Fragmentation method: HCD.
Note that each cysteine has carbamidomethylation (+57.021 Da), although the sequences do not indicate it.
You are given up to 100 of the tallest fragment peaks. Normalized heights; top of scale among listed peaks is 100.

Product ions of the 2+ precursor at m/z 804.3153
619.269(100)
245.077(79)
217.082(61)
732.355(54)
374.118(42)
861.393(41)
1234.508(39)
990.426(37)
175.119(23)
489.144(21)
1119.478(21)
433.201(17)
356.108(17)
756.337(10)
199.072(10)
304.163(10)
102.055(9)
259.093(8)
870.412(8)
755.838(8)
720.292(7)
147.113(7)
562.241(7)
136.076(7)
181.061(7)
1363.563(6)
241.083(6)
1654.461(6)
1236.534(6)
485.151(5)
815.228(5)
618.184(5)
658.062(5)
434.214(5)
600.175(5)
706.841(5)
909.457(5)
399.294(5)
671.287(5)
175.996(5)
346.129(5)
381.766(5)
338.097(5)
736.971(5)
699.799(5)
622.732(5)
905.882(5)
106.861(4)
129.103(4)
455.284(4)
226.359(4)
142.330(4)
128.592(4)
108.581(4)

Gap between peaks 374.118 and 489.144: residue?
The match is aspartate (D): gap 115.026, residue mass 115.027.

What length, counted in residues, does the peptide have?
13 residues in total.

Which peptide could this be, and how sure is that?
DEEDEEELGEEER [99%]

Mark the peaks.
175.119: y1, 304.163: y2, 433.201: y3, 562.241: y4, 619.269: y5, 732.355: y6, 861.393: y7, 990.426: y8, 1119.478: y9, 1234.508: y10, 1363.563: y11, 245.077: b2, 374.118: b3, 489.144: b4, 618.184: b5, 356.108: b3-H2O, 600.175: b5-H2O, 217.082: a2, 346.129: a3, 241.083: internal EE-H2O, 259.093: internal EE, 102.055: Imm-E

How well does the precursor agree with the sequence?
Expected m/z 804.3132; deviation +2.6 ppm.

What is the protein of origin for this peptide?
Acidic leucine-rich nuclear phosphoprotein 32 family member A (ANP32A, P39687), residues 221 to 233.

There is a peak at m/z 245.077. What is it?
The ion at m/z 245.077 is b2, corresponding to the first 2 residues (DE), charge 1+.